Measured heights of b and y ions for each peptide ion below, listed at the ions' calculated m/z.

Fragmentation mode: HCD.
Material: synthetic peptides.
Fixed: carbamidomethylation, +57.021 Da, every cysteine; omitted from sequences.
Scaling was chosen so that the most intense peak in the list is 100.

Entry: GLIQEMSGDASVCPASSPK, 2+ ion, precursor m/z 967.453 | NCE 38
```
147.1128|22 y(1)
171.1128|14 b(2)
244.1656|76 y(2)
284.1969|7 b(3)
331.1976|23 y(3)
418.2296|21 y(4)
541.2980|6 b(5)
586.3195|100 y(6)
746.3502|46 y(7)
845.4186|7 y(8)
932.4506|17 y(9)
1003.4877|16 y(10)
1175.5361|7 y(12)
1262.5681|14 y(13)
1393.6086|7 y(14)
```

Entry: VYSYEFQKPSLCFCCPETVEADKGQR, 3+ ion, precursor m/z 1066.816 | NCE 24
```
175.1190|9 y(1)
263.1390|42 b(2)
303.1775|3 y(2)
337.6826|2 y(6)(2+)
350.1711|21 b(3)
360.1990|21 y(3)
451.7382|5 y(8)(2+)
488.2939|47 y(4)
502.2620|15 y(9)(2+)
603.3209|12 y(5)
615.3097|69 y(11)(2+)
642.2770|19 b(5)
674.3580|25 y(6)
695.3250|32 y(12)(2+)
775.3403|18 y(13)(2+)
789.3454|11 b(6)
803.4006|43 y(7)
848.8745|17 y(14)(2+)
902.4690|27 y(8)
905.4024|4 b(14)(2+)
917.4039|25 b(7)
928.8898|18 y(15)(2+)
985.4177|9 b(15)(2+)
985.4319|9 y(16)(2+)
1003.5167|24 y(9)
1045.4989|28 b(8)
1077.4742|100 y(18)(2+)
1132.5593|11 y(10)
1141.5217|30 y(19)(2+)
1198.5234|4 b(19)(2+)
1205.5510|14 y(20)(2+)
1229.6121|94 y(11)
1279.0852|17 y(21)(2+)
1342.6677|11 b(11)
1389.6427|18 y(12)
1425.1382|4 y(23)(2+)
1468.6542|12 y(24)(2+)
1502.6985|8 b(12)
1549.6733|9 y(13)
```

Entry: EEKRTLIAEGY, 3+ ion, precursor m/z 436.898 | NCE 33
```
182.0812|100 y(1)
194.0974|3 b(3)(2+)
239.1026|35 y(2)
259.0925|2 b(2)
379.2138|2 b(6)(2+)
435.7558|4 b(7)(2+)
471.2744|4 b(8)(2+)
535.7957|1 b(9)(2+)
543.2885|1 b(4)
564.3064|4 b(10)(2+)
644.3362|3 b(5)
757.4203|13 b(6)
870.5043|12 b(7)
941.5414|5 b(8)
```

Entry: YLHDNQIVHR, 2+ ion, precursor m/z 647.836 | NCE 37
```
175.1190|48 y(1)
312.1779|20 y(2)
411.2463|20 y(3)
414.2136|14 b(3)
441.2330|5 y(7)(2+)
492.2509|4 b(8)(2+)
509.7625|67 y(8)(2+)
524.3303|15 y(4)
529.2405|6 b(4)
566.3045|7 y(9)(2+)
643.2834|4 b(5)
652.3889|10 y(5)
766.4318|66 y(6)
771.3420|4 b(6)
881.4588|100 y(7)
884.4261|5 b(7)
1018.5177|36 y(8)
```

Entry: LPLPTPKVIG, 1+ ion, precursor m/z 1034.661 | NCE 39
```
189.1234|2 y(2)
211.1441|100 b(2)
288.1918|3 y(3)
324.2282|21 b(3)
416.2867|7 y(4)
421.2809|12 b(4)
513.3395|39 y(5)
522.3286|9 b(5)
614.3872|3 y(6)
711.4399|8 y(7)
747.4763|5 b(7)
824.5240|2 y(8)
846.5447|4 b(8)
921.5768|2 y(9)
959.6288|2 b(9)
```

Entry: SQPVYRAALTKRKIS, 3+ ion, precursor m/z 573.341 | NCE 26
```
106.0499|1 y(1)
216.0979|29 b(2)
219.1339|1 y(2)
313.1506|1 b(3)
366.7400|1 y(6)(2+)
412.2191|1 b(4)
423.2820|1 y(7)(2+)
437.2325|1 b(8)(2+)
458.8005|1 y(8)(2+)
503.3300|1 y(4)
572.3697|1 y(10)(2+)
631.4250|1 y(5)
653.9013|1 y(11)(2+)
703.4355|2 y(12)(2+)
732.4727|1 y(6)
750.4439|1 b(13)(2+)
751.9619|100 y(13)(2+)
845.5567|1 y(7)
```

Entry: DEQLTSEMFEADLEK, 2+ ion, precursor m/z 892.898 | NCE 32
```
147.1128|12 y(1)
245.0768|58 b(2)
276.1554|12 y(2)
373.1354|100 b(3)
389.2395|16 y(3)
486.2195|18 b(4)
504.2664|27 y(4)
575.3035|32 y(5)
587.2672|9 b(5)
704.3461|25 y(6)
803.3417|2 b(7)
851.4146|30 y(7)
982.4550|30 y(8)
1111.4976|20 y(9)
1198.5297|51 y(10)
1299.5773|67 y(11)
1412.6614|23 y(12)
```

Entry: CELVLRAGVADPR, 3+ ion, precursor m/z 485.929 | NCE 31
```
175.1190|8 y(1)
272.1717|100 y(2)
290.0805|18 b(2)
386.2127|1 b(6)(2+)
403.1646|9 b(3)
421.7313|1 b(7)(2+)
450.2420|2 b(8)(2+)
458.2358|1 y(4)
477.7776|1 y(9)(2+)
499.7762|1 b(9)(2+)
502.2330|1 b(4)
527.3118|1 y(10)(2+)
557.3042|1 y(5)
583.8538|2 y(11)(2+)
592.8082|1 b(11)(2+)
614.3256|1 y(6)
648.3751|1 y(12)(2+)
771.4182|1 b(6)
842.4553|1 b(7)
899.4767|1 b(8)
998.5452|1 b(9)
```